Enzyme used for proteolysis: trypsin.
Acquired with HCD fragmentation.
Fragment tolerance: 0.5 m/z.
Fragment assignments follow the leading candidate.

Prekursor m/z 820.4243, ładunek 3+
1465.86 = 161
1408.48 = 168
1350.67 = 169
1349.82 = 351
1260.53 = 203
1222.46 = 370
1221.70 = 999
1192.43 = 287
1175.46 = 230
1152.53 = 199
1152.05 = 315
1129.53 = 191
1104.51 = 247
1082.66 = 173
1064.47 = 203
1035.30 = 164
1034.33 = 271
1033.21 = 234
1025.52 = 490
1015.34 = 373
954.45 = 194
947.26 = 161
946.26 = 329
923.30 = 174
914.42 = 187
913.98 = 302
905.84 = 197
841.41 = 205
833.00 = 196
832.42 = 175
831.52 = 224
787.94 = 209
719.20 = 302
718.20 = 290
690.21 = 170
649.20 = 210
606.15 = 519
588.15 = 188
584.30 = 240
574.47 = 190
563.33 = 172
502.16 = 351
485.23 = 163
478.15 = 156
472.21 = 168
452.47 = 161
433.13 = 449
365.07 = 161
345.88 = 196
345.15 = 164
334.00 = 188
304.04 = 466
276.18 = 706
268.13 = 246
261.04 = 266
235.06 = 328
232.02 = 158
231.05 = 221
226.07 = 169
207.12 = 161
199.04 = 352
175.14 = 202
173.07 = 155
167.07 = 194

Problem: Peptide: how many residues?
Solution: Peptide length = 21 residues.

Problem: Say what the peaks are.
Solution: 261.04 y(2) | 276.18 a(2) | 304.04 b(2) | 345.15 y(3)-NH3 | 433.13 b(3) | 472.21 y(4)-H2O | 502.16 b(4)-H2O | 718.20 b(12)++ | 787.94 y(14)-H2O++ | 841.41 y(7) | 913.98 y(16)++ | 954.45 y(8) | 1025.52 y(9) | 1152.05 y(20)++ | 1221.70 y(11) | 1349.82 y(12) | 1350.67 y(12) M+1

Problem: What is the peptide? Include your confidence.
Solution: (cam)-VFESLPHENKPVALTSYQTNK
Confidence: 0.90

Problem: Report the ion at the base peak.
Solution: Assignment for m/z 1221.70: y(11), i.e. the last 11 residues (PVALTSYQTNK), charge 1+.

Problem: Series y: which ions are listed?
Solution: y2, y7, y8, y9, y11, y12, y16 and y20.

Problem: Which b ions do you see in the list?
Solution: b2, b3 and b12.

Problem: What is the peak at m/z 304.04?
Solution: m/z 304.04 is assigned as b(2), that is, the first 2 residues (VF), charge 1+.